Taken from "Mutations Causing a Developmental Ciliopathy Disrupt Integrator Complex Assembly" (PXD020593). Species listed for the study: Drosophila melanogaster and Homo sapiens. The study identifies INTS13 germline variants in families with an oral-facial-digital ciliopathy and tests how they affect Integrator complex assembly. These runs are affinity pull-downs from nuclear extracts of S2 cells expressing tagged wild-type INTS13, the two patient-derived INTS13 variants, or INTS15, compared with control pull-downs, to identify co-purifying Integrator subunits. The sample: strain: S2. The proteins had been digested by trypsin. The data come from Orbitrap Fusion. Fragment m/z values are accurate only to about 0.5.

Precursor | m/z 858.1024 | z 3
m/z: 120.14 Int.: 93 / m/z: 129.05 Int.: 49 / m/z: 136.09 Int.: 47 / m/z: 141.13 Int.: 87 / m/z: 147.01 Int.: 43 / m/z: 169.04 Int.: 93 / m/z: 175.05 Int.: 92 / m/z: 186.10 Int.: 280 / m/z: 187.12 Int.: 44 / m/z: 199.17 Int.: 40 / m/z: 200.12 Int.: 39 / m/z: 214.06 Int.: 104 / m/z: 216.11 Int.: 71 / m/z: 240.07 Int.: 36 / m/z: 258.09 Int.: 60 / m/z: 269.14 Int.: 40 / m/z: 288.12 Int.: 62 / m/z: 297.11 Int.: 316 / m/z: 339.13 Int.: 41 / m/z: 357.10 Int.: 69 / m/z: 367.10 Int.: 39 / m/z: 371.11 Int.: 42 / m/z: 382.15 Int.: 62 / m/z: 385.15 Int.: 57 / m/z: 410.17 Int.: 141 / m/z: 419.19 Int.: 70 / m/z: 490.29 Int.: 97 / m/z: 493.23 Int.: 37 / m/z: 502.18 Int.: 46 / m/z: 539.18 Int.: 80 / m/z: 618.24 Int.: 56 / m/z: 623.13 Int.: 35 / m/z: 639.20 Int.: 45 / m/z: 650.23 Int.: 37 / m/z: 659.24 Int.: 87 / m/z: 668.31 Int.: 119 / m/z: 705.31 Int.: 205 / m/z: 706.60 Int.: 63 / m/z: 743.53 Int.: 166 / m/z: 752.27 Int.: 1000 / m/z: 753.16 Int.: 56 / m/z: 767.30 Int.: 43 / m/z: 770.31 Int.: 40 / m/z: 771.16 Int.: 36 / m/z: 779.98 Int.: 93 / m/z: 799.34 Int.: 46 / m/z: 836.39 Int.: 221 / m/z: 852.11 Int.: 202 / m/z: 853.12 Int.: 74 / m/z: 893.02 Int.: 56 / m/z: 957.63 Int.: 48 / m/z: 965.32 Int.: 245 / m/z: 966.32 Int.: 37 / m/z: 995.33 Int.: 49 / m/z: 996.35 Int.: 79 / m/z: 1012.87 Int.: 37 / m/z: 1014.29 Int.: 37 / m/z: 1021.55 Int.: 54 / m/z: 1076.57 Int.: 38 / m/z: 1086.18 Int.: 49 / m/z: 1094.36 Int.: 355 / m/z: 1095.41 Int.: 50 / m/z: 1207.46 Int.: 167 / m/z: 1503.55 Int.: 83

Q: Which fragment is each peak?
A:
147.01	y1 +K
502.18	y4 +NIQ
767.30	y6 +QH
995.33	y8 +DI
706.60	y12++
779.98	y13++ +F
836.39	y14++ +L
893.02	y15++ +L
957.63	y16++ +E
1021.55	y17++ +Q
1086.18	y18++ +E
216.11	b2 +QS
659.24	b6
668.31	b12++
129.05	y1-H2O
258.09	y2-NH3
199.17	b2-NH3
385.15	b4-NH3
770.31	b7-H2O
852.11	precursor-H2O+++
120.14	F immonium

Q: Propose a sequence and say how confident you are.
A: QSSVEQELLFSSELDIQHNIQK
Conf.: 0.99

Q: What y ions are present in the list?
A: y1, y4, y6, y8, y12, y13, y14, y15, y16, y17 and y18.

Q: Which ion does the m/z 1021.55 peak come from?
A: Assignment for m/z 1021.55: y17++, i.e. the last 17 residues (QELLFSSELDIQHNIQK), charge 2+.